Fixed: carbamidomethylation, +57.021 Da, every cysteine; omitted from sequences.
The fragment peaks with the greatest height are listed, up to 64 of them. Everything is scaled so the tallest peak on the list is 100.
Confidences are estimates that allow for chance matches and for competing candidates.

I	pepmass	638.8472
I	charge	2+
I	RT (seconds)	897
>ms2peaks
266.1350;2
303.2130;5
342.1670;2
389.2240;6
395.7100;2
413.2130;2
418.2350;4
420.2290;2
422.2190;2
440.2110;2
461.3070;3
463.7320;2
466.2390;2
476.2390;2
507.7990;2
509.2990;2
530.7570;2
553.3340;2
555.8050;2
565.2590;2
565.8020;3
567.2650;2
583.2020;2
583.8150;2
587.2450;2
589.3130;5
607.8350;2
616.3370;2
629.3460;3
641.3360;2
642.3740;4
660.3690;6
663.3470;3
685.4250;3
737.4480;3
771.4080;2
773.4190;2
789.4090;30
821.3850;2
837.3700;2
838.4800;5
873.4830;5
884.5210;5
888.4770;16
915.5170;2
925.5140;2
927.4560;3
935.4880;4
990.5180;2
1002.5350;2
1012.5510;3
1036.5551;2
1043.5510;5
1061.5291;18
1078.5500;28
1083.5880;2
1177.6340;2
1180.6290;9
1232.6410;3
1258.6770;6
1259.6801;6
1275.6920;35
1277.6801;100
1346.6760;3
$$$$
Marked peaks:
  303.21 y(2) +KR
  660.37 y(5) +EID
  789.41 y(6) +E
  888.48 y(7) +V
  1078.55 y(8) +W[Trp->Kynurenin]
  589.31 y(9)(2+) +V
  1061.53 y(8)-NH3
Call: VVW[Trp->Kynurenin]VEEIDKR, 45%; else VVW[Trp->Kynurenin]VEELDKR, 45%

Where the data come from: Source organism: Mus musculus. Sample details: extract: BONCAT-labelled protein enrichment (DBCO beads). Peptides were produced with trypsin as the protease. Acquisition was done on timsTOF Pro.